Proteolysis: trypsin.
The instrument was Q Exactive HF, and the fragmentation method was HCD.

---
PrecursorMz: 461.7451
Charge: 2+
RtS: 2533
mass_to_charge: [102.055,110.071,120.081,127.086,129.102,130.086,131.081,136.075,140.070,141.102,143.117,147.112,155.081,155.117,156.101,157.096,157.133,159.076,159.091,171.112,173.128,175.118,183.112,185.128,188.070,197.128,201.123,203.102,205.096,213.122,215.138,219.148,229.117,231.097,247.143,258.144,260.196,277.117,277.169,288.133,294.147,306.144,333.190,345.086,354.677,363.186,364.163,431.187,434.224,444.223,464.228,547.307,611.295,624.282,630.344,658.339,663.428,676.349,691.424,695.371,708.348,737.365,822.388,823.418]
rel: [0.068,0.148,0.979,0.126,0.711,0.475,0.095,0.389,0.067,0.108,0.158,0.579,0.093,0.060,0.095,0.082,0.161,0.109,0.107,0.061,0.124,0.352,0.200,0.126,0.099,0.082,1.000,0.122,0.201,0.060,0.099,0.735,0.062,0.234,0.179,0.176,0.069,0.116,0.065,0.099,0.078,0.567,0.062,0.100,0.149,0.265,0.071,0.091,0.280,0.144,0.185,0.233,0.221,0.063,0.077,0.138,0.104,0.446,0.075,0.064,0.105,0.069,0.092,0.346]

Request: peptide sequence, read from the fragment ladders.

The precursor sits at m/z 461.7451 with charge 2+, so the neutral mass is 921.476 Da.

y series, read from the C-terminus, starting from water plus a proton (19.018):
y1 147.112: +128.094 = K
y3 363.186: +216.074 = possibly D + T, or E + S
y4 434.224: +71.038 = A
y5 547.307: +113.083 = L/I
y6 676.349: +129.042 = E
y7 823.418: +147.069 = F
Beyond the last y ion, up to the whole peptide (MH+): 99.06 = V

Together the steps give VFELA[216.074]K, with each open stretch written as its mass. L = Leu or Ile.

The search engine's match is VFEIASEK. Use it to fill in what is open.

SE accounts for the 216.074 gap (calc. 216.075).
Its calculated mass is 921.481 Da, and the precursor gives 921.476.

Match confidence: highly likely
Identified fragments: 102.055 is immonium E | 120.081 is immonium F | 129.102 is y1-H2O | 130.086 is y1-NH3 | 147.112 is y1 | 219.148 is a2 | 247.143 is b2 | 258.144 is y2-H2O | 363.186 is y3 | 434.224 is y4 | 547.307 is y5 | 658.339 is y6-H2O | 676.349 is y6 | 823.418 is y7